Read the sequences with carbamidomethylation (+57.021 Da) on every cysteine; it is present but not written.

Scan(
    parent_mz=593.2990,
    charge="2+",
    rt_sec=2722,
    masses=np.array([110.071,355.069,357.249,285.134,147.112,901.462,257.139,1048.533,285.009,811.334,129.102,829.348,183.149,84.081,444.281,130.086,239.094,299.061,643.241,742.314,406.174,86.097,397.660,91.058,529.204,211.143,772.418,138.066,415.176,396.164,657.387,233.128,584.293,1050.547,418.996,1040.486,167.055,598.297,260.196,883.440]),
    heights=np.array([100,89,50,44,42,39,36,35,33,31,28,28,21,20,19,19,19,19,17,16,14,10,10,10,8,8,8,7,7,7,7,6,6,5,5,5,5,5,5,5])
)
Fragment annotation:
y1 +K 147.112
y2 +I 260.196
y3 +P 357.249
y4 +S 444.281
y6 +NV 657.387
y7 +D 772.418
y8 +E 901.462
y9 +F 1048.533
b2 +HF 285.134
b4 +ED 529.204
b5 +N 643.241
b6 +V 742.314
b7 +S 829.348
b7++ 415.176
y1-H2O 129.102
y1-NH3 130.086
b3-H2O 396.164
b7-H2O 811.334
b7-H2O++ 406.174
a2 257.139
parent-H2O++ 584.293
internal PI-CO 183.149
internal PI 211.143
imm. K-NH3 84.081
imm. L/I 86.097
imm. H 110.071
Proposed peptides: {"HFEDNVSPIK": "firm, 99%"}
Mass error: +0.7 ppm | Intensity explained: 74% | Bond coverage: 9 of 9 | From protein: Excinuclease (BATR1942_14240, A0ABM5M0R0) | Protein positions: 72-81 | Species: Bacillus atrophaeus | Measured neutral mass: 1184.583 Da | Order taken from the database: none

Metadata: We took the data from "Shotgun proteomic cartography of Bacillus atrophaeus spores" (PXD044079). The sample derives from Bacillus atrophaeus ATCC 9372. Experimental condition: strain: ATCC 9372; material: spores; extract: SDS-PAGE single band, trypsin digest. Peptides were generated by digestion with trypsin. The instrument used was Q Exactive HF.